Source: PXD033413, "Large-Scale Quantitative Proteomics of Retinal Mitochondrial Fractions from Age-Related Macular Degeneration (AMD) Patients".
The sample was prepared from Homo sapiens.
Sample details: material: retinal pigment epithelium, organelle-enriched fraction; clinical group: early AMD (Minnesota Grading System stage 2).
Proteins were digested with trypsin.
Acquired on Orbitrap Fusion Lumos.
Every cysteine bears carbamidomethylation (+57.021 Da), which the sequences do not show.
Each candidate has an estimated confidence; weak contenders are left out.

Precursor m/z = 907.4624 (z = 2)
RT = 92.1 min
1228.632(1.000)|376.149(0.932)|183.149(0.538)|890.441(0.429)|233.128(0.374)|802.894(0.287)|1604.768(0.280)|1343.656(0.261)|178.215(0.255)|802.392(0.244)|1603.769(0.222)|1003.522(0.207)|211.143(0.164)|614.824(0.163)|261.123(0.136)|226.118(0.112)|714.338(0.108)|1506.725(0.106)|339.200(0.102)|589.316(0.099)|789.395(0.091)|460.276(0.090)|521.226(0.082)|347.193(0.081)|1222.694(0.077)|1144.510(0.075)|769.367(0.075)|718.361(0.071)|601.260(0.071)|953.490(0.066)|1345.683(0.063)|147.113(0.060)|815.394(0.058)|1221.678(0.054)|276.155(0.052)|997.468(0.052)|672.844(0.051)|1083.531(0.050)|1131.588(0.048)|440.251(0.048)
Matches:
1. PIPYDPQITAEELAEK (confident)
Modifications: none
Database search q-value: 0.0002
From protein: DGAT1/2-independent enzyme synthesizing storage lipids (TMEM68, Q96MH6)
Location: 281-296
Taxon: Homo sapiens
Neutral mass: 1812.910 Da
Specificity: one end was not made by the enzyme
Order not shown by the fragments: P1-I2
Ion assignments:
147.113	y1
183.149	a2
211.143	b2
226.118	int(PQ)
233.128	int(PY-28)
261.123	int(PY)
276.155	y2
339.200	int(PQI)
347.193	y3
376.149	int(PYD)
440.251	int(PQIT)
460.276	y4
589.316	y5
601.260	int(PYDPQ)
614.824	y11(2+)
714.338	int(PYDPQI)
718.361	y6
789.395	y7
802.392	y14(2+)
802.894	y14(2+) isotope
890.441	y8
1003.522	y9
1131.588	y10
1228.632	y11
1343.656	y12
1506.725	y13
1603.769	y14
1604.768	y14 isotope